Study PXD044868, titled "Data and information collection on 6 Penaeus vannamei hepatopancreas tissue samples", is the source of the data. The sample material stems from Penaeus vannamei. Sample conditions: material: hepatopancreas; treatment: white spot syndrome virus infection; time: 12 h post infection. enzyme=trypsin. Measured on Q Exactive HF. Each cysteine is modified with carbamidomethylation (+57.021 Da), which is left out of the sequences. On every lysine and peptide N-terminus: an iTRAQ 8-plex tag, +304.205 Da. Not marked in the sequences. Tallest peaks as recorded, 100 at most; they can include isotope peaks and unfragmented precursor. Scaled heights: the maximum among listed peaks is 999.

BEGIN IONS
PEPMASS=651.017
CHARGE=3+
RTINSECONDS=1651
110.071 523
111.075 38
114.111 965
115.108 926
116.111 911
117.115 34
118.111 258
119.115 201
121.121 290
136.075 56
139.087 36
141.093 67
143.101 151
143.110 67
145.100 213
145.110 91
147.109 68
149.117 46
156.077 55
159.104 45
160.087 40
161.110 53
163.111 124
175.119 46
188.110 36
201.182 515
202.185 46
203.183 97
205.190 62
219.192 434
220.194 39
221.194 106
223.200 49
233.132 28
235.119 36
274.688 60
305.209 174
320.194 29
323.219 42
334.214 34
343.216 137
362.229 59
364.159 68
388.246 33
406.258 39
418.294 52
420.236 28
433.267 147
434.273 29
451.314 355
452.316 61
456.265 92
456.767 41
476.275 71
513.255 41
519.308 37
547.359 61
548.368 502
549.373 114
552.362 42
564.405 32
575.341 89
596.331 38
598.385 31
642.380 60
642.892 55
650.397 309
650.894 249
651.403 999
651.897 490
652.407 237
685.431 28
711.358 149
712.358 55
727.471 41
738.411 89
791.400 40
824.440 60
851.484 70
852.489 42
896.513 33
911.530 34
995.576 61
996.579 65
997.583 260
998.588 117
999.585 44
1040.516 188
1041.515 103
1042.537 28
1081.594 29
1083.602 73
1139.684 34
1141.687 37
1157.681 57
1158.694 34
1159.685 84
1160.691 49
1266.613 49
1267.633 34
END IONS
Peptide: QYDITDPEHPK
How sure: very strong
Formula: C73[13C]14H135N21[15N]2O27
Monoisotopic mass: 1950.0308 Da
Share of listed intensity explained: 49%
Cleavages seen: 8 of 10
Precursor neutral mass: 1950.029 Da
Order taken from the database: T5-D6, P7-E8
Fragment matches: 451.314 is y1, 548.368 is y2, 274.688 is y2^2, 685.431 is y3, 343.216 is y3^2, 911.530 is y5, 456.265 is y5^2, 433.267 is b1, 596.331 is b2, 711.358 is b3, 824.440 is b4, 1040.516 is b6, 1266.613 is b8, 364.159 is int. PEH, 110.071 is immonium H, 136.075 is immonium Y, 305.209 is cleaved tag, 114.111 is reporter ion, 115.108 is reporter ion, 116.111 is reporter ion, 117.115 is reporter ion, 118.111 is reporter ion, 119.115 is reporter ion, 121.121 is reporter ion, 111.075 is immonium H M+1, 434.273 is b1 M+1, 452.316 is y1 M+1, 456.767 is y5^2 M+1, 549.373 is y2 M+1, 712.358 is b3 M+1, 1041.515 is b6 M+1